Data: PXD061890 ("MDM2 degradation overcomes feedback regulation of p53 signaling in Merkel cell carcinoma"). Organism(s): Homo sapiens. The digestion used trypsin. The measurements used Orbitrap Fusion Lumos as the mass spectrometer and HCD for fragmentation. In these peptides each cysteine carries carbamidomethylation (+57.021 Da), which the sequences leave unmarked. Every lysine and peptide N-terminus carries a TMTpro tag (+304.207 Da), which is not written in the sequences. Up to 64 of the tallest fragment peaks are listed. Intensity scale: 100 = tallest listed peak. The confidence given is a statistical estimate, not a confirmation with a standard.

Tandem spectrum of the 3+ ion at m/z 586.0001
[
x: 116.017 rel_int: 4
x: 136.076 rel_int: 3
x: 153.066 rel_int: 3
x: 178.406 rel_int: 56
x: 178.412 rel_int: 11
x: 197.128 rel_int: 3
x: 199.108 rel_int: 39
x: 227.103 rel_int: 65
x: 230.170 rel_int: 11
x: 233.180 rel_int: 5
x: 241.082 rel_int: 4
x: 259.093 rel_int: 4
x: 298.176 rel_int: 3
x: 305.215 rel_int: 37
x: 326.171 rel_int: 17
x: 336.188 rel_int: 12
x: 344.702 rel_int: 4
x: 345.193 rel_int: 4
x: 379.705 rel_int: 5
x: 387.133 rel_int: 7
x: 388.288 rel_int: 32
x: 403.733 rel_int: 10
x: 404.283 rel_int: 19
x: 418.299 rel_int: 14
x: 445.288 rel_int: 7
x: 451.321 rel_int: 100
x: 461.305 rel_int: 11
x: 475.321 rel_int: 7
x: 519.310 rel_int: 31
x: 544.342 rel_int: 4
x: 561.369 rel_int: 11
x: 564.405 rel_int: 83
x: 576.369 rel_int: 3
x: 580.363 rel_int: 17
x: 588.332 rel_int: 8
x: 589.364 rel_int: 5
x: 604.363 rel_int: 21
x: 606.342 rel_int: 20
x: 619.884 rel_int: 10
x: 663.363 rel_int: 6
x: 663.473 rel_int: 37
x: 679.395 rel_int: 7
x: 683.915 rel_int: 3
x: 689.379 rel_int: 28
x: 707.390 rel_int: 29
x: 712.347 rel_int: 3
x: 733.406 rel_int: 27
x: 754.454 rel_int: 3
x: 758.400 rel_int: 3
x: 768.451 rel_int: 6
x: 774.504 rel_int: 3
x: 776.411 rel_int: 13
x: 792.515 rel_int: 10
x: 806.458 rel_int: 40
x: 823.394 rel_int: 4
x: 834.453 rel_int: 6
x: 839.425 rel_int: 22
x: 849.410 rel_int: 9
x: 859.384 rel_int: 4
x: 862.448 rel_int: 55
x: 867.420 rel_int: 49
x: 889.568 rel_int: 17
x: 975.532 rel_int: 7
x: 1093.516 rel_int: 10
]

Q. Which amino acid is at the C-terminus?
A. Lysine, symbol K.

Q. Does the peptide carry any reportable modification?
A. No modification to report.

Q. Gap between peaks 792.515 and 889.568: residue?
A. Observed difference: 97.053. Matching residue: proline (P). Residue mass: 97.053.

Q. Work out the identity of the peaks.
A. 451.32 y(1) +K, 564.41 y(2) +I, 663.47 y(3) +V, 792.52 y(4) +E, 889.57 y(5) +P, 445.29 y(5)^2, 404.28 b(1) +V, 519.31 b(2) +D, 606.34 b(3) +S, 707.39 b(4) +T, 867.42 b(5) +C, 1093.52 b(7) +PE, 774.50 y(4)-18, 588.33 b(3)-18, 689.38 b(4)-18, 849.41 b(5)-18, 679.40 a(4), 839.43 a(5), 199.11 internal PE-28, 227.10 internal PE, 326.17 internal PEV, 387.13 internal CPE, 305.22 cleaved tag

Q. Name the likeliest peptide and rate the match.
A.
* VDSTCPEVIK: very high, 99%

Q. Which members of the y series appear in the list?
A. y1, y2, y3, y4 and y5.